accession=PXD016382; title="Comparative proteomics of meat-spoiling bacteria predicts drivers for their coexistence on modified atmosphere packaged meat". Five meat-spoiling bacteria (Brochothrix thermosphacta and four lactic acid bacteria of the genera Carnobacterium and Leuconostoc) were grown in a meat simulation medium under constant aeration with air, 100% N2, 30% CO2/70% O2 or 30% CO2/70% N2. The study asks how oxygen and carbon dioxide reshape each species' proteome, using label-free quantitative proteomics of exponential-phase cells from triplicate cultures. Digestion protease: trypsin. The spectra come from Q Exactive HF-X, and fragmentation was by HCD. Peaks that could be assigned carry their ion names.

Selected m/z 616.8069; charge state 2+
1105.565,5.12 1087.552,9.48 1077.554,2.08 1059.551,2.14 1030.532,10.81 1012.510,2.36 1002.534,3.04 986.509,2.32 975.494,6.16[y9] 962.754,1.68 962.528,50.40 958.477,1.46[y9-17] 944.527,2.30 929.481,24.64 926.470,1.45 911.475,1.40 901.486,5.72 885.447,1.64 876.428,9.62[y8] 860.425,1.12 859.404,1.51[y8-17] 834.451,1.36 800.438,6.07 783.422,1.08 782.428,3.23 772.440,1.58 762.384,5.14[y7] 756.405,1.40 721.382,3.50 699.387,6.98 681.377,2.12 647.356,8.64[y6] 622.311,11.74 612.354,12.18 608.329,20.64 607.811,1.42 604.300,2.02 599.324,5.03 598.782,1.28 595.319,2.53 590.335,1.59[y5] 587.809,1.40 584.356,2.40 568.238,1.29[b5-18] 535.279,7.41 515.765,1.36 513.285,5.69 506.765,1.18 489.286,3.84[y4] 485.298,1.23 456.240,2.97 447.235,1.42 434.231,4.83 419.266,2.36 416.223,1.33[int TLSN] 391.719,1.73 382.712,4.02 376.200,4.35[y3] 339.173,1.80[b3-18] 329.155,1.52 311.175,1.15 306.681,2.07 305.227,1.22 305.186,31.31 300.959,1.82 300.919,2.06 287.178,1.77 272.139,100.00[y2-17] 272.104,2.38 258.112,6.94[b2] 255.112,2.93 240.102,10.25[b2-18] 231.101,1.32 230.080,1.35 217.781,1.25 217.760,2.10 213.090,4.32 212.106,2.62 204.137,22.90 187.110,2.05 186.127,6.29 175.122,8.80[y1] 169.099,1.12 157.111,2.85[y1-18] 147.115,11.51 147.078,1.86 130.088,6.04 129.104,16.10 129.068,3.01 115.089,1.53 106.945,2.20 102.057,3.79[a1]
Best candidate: EQVNDGTLSNR
Confidence: 99%
Modifications: none | Molecular formula: C48H81N17O21 | Precursor mass error: +16.2 ppm | Share of listed intensity explained: 32% | Bonds covered: 8 of 10 | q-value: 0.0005 | Neutral mass: 1231.599 Da | Order taken from the database: E1-Q2, S9-N10